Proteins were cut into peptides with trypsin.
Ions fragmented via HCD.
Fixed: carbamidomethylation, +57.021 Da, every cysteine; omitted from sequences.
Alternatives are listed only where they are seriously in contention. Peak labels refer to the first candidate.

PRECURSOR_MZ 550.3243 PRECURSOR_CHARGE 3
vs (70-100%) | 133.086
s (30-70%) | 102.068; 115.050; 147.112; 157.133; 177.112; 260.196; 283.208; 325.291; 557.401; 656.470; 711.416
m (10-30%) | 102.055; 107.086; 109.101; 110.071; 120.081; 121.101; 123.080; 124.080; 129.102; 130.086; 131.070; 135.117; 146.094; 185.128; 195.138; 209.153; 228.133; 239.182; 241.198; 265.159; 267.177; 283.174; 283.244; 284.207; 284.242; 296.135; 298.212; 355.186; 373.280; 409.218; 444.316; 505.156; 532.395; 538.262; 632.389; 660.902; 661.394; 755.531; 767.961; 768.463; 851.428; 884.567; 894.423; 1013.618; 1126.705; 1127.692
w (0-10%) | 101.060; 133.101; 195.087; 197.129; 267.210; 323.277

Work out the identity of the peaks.
102.055 immonium E; 110.071 immonium H; 115.050 b1+; 129.102 y1-H2O+; 130.086 y1-NH3+; 147.112 y1+; 228.133 b2+; 260.196 y2+; 296.135 internal TGH; 298.212 internal LAL; 373.280 y3+; 409.218 internal LTGH; 444.316 y4+; 557.401 y5+; 632.389 y11++; 656.470 y6+; 660.902 y12++; 711.416 y13++; 755.531 y7+; 767.961 y14++; 768.463 y14++ M+1; 884.567 y8+; 894.423 b8+; 1013.618 y9+; 1126.705 y10+

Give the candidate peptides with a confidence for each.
{"[Carbamyl]-ALTGHLEEVVLALLK": "99%"}

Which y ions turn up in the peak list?
y1, y2, y3, y4, y5, y6, y7, y8, y9, y10, y11, y12, y13 and y14.

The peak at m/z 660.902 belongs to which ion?
The peak at m/z 660.902 is assigned to y12++, which represents the last 12 residues (GHLEEVVLALLK), charge 2+.

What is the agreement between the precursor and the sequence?
The m/z should be 550.3259 in theory, so the error is -3.0 ppm.